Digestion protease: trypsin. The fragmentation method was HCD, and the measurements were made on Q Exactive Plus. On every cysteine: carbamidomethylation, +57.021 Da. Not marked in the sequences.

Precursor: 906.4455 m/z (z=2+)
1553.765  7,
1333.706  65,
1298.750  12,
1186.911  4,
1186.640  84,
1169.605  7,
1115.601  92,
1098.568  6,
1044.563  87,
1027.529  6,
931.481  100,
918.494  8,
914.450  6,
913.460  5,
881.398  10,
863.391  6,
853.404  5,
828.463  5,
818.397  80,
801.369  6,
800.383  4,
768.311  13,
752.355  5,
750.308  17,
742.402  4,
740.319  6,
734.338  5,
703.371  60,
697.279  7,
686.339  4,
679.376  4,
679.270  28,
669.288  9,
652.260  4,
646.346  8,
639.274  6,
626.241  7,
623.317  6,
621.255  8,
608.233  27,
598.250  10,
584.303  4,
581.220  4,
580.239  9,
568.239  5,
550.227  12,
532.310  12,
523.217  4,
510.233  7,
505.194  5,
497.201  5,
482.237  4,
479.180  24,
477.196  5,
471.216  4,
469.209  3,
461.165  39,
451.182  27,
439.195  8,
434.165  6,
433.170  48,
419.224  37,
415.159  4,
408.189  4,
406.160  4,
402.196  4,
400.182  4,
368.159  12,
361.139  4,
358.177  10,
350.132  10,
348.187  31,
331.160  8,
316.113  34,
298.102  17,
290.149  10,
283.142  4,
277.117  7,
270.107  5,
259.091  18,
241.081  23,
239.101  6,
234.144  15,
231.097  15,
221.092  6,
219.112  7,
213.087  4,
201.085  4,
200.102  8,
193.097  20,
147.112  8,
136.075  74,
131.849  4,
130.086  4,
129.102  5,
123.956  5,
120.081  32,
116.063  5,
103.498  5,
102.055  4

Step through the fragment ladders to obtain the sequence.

The precursor at m/z 906.4455 with charge 2+ has a neutral mass of 1810.876 Da.

Reading the y ions from the C-terminus, with water plus a proton (19.018) as the start:
y1 147.112: +128.094 = K
y2 234.144: +87.032 = S
y3 348.187: +114.043 = N
y4 419.224: +71.037 = A
y5 532.310: +113.086 = L/I
y6 646.346: +114.036 = N
y7 703.371: +57.025 = G
y8 818.397: +115.026 = D
y9 931.481: +113.084 = L/I
y10 1044.563: +113.082 = L/I
y11 1115.601: +71.038 = A
y12 1186.640: +71.039 = A
y13 1333.706: +147.066 = F
Remainder from the last y ion to MH+: 478.18 = an unread stretch

b ladder as read from the N-terminus, with a proton (1.007) as the base:
b2 259.091: +258.084 = tentatively E + E
b3 316.113: +57.022 = G
b4 479.180: +163.067 = Y
b5 626.241: +147.061 = F
b6 697.279: +71.038 = A
b7 768.311: +71.032 = A
b8 881.398: +113.087 = L/I

Sequence with mass gaps: <gap 258.084>GYFAALLDGNLANSK. Any L could be I.

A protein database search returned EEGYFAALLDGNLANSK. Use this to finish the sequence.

The gap of 258.084 is EE, calculated 258.085.
The peptide's calculated mass is 1810.874 Da.

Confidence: confident
Fragment ions:
147.112: y1
234.144: y2
348.187: y3
419.224: y4
532.310: y5
646.346: y6
703.371: y7
818.397: y8
931.481: y9
1044.563: y10
1115.601: y11
1186.640: y12
1333.706: y13
259.091: b2
316.113: b3
479.180: b4
626.241: b5
697.279: b6
768.311: b7
881.398: b8
129.102: y1-H2O
130.086: y1-NH3
331.160: y3-NH3
402.196: y4-NH3
686.339: y7-NH3
800.383: y8-H2O
801.369: y8-NH3
914.450: y9-NH3
1027.529: y10-NH3
1098.568: y11-NH3
1169.605: y12-NH3
241.081: b2-H2O
298.102: b3-H2O
461.165: b4-H2O
608.233: b5-H2O
679.270: b6-H2O
750.308: b7-H2O
863.391: b8-H2O
102.055: a1
231.097: a2
451.182: a4
598.250: a5
669.288: a6
740.319: a7
853.404: a8
193.097: int GY-CO
219.112: int FA
221.092: int GY
290.149: int FAA
350.132: int EGY
368.159: int GYF
400.182: int LDGN
439.195: int GYFA
497.201: int EGYF
120.081: imm(F)
136.075: imm(Y)